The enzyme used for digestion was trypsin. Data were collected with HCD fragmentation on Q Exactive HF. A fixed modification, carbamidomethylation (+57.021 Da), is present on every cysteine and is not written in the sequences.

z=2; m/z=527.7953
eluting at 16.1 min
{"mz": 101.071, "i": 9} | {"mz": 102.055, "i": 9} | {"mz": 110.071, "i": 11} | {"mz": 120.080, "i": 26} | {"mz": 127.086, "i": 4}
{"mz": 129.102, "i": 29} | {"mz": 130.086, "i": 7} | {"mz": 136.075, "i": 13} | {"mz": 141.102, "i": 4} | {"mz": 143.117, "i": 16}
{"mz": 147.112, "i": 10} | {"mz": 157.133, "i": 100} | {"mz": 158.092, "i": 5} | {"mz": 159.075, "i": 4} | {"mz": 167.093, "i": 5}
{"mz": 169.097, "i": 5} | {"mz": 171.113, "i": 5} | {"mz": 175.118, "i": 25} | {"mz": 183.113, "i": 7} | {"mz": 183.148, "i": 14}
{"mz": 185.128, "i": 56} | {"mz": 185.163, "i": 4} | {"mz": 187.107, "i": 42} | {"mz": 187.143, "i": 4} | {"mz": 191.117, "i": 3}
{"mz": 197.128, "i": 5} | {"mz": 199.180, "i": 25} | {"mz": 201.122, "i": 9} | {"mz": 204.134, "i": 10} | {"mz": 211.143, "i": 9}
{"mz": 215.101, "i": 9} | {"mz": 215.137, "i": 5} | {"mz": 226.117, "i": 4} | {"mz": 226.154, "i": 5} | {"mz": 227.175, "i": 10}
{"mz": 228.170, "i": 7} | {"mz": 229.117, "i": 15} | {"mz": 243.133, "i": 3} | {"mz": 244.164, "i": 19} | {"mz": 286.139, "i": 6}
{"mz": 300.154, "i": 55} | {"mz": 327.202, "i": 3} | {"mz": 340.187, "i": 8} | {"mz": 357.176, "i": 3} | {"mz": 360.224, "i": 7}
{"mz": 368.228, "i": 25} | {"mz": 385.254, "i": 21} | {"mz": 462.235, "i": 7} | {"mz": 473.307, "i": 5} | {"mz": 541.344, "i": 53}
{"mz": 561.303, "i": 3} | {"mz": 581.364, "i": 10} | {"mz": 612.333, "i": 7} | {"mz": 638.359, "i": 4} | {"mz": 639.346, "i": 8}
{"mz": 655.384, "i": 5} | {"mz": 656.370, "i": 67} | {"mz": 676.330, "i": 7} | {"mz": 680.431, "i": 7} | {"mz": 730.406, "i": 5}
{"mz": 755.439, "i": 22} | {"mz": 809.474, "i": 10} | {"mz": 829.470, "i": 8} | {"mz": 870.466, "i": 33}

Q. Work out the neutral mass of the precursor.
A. The calculation (m/z − 1.00728) × 2 returns 1053.576 Da.

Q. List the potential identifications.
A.
#1 AIDVDGVPLR, probability 0.99

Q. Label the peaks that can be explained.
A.
y(1) 175.118
y(3) 385.254
y(5) 541.344
y(6) 656.370
y(7) 755.439
y(8) 870.466
b(2) 185.128
b(3) 300.154
y(1)-17 158.092
y(3)-17 368.228
y(6)-18 638.359
y(6)-17 639.346
a(2) 157.133
int PL-28 183.148
int DV-28 187.107
int VP 197.128
int ID-28 201.122
int PL 211.143
int DV 215.101
int ID 229.117